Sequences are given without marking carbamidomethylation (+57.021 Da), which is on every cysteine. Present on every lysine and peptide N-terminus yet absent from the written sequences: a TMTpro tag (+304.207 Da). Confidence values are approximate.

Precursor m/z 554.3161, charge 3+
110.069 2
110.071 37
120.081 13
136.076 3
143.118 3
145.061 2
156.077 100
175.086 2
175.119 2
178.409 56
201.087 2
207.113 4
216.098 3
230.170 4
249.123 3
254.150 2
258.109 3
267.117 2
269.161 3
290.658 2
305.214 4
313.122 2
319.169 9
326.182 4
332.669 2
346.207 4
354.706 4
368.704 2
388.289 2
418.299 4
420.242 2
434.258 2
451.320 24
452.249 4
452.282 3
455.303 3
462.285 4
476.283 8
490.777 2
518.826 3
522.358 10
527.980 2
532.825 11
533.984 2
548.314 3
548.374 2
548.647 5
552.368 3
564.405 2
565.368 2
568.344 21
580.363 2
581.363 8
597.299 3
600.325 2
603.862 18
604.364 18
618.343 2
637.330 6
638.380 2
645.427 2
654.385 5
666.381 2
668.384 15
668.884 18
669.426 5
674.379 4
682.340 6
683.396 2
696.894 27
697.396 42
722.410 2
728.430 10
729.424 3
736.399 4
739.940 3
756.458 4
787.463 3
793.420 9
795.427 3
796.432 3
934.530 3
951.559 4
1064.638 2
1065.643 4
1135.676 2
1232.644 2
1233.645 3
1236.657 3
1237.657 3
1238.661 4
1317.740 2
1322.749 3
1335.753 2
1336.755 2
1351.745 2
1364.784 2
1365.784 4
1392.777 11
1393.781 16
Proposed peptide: RTELFIAAEGIH
P(correct): 0.99
Mods: only the fixed ones | Chemical formula: C69[13C]7H122N18[15N]2O21 | Intensity explained: 59% | Bonds covered: 8 of 11 | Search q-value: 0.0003 | From protein: Large ribosomal subunit protein uL2 (RPL8, P62917) | Location: 72-83 | Organism: Homo sapiens | Measured neutral mass: 1659.926 Da | Order taken from the database: R1-E3, L4-F5
Peaks accounted for:
y1+	156.08
y2+	269.16
y3+	326.18
y6+	597.30
b3++	346.21
b5+	951.56
b5++	476.28
b6+	1064.64
b6++	532.83
b7+	1135.68
b7++	568.34
b8++	603.86
b9+	1335.75
b9++	668.38
b10+	1392.78
b10++	696.89
b3-NH3+	674.38
b4-NH3+	787.46
b5-NH3+	934.53
b9-H2O+	1317.74
a10+	1364.78
parent-H2O+++	548.31
int. AE	201.09
int. AEG	258.11
H immonium	110.07
F immonium	120.08
tag ion	305.21
parent-H2O+++ M+1	548.65
b8++ M+1	604.36
b9++ M+1	668.88
b10++ M+1	697.40
b9+ M+1	1336.76
a10+ M+1	1365.78
b10+ M+1	1393.78

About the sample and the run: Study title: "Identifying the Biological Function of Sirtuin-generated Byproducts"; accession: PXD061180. The sample analysed here came from Homo sapiens. Sample conditions: strain: HCT116; material: cell lysate; extract: soluble fraction after 48-58 °C heat gradient; multiplexed treatments: water control, O-acetyl-ADP-ribose, ADP-ribose, nicotinamide, NAD, AMP (1 mM each). Proteins were digested with trypsin. Instrument used: Orbitrap Fusion Lumos. Fragmentation used: HCD.